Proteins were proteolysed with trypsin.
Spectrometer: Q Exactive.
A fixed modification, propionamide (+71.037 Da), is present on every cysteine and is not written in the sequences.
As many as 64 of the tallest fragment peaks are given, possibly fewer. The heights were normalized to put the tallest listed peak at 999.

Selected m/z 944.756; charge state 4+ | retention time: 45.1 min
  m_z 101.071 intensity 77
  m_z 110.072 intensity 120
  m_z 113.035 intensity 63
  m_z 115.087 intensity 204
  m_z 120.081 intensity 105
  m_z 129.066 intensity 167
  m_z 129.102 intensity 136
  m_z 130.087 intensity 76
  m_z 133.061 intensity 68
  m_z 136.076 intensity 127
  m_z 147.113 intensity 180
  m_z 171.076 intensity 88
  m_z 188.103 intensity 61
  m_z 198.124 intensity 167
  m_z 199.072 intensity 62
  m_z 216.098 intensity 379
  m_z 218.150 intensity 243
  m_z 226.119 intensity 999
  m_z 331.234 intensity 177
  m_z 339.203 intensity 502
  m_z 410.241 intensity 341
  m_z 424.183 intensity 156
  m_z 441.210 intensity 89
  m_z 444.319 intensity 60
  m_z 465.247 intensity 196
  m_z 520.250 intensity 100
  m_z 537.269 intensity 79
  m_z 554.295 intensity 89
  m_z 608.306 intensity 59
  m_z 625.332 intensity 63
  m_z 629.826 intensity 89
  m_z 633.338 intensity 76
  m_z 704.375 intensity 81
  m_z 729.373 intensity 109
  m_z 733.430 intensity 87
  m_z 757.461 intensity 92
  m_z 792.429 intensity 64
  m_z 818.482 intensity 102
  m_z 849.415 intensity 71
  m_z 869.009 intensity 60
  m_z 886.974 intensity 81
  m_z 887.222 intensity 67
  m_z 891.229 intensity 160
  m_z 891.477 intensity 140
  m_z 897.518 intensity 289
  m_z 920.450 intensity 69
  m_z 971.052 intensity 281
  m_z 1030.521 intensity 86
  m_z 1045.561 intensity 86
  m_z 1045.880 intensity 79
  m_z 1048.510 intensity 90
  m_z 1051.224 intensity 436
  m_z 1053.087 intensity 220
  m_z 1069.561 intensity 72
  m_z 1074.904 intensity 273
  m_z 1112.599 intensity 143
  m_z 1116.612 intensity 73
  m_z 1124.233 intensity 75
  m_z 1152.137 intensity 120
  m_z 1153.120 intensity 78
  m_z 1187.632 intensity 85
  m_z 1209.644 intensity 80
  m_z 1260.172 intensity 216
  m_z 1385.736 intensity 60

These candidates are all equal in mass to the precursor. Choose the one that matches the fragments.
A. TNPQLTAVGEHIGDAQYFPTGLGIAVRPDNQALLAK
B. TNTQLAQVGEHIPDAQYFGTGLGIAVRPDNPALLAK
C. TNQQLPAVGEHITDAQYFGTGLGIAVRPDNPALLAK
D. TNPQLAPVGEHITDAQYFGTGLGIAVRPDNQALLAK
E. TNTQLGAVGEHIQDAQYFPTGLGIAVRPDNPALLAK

Answer: D, TNPQLAPVGEHITDAQYFGTGLGIAVRPDNQALLAK. Matched b and y ion counts: 14 for A, 6 for B, 6 for C, 22 for D and 6 for E.

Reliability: high
Annotated peaks:
| m/z | ion |
|---|---|
| 226.119 | internal PQ |
| 339.203 | internal PQL |
| 1051.224 | y30+++ |
| 216.098 | b2+ |
| 410.241 | internal PQLA |
| 897.518 | y18++ |
| 971.052 | y19++ |
| 1074.904 | y31+++ |
| 218.150 | y2+ |
| 1260.172 | y24++ |
| 147.113 | y1+ |
| 331.234 | y3+ |
| 198.124 | internal PQ-CO |
| 424.183 | b4-NH3+ |
| 1112.599 | y32+++ |
| 129.102 | y1-H2O+ |
| 136.076 | immonium Y |
| 1152.137 | y22++ |
| 110.072 | immonium H |
| 120.081 | immonium F |
| 818.482 | y16++ |
| 520.250 | internal PVGEH |
| 757.461 | y7+ |
| 554.295 | b5+ |
| 441.210 | b4+ |
| 733.430 | y14++ |
| 1187.632 | y34+++ |
| 704.375 | b7-H2O+ |
| 1209.644 | y23++ |
| 537.269 | b5-NH3+ |
| 101.071 | immonium Q |
| 130.087 | y1-NH3+ |
| 633.338 | internal PVGEHI |
| 1116.612 | y21++ |
| 625.332 | b6+ |
| 199.072 | b2-NH3+ |
| 188.103 | a2+ |
| 869.009 | y17++ |
| 444.319 | y4+ |
| 608.306 | b6-NH3+ |